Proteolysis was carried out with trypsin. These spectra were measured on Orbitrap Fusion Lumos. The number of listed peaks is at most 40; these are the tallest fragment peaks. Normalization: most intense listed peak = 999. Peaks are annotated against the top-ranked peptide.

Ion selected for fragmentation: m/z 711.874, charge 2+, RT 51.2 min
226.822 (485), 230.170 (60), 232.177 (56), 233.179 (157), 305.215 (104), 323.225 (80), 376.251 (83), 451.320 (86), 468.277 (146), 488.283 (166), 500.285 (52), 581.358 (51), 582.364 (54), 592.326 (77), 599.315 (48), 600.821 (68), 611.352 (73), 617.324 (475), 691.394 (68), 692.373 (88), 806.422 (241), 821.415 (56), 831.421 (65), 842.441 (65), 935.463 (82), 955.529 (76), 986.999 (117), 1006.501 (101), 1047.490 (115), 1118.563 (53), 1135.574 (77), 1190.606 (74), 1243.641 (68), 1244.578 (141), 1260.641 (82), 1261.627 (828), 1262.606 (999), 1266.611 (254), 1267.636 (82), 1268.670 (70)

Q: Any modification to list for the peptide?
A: Yes. The peptide carries the following: a TMTpro tag on the N-terminus and deamidation on Q9.

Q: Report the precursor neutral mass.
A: 1421.733 Da. Working: subtract the proton mass 1.00728 from the m/z, then multiply by 2.

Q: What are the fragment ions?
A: 305.215 cleaved tag, 376.251 b1, 488.283 y4, 592.326 b3, 599.315 y5-H2O, 617.324 y5, 691.394 b4, 806.422 b5, 831.421 y7, 935.463 b6, 1006.501 b7, 1047.490 y9

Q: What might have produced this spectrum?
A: [TMTpro]-ASEVDEALQ[Deamidated]R - confident, 98%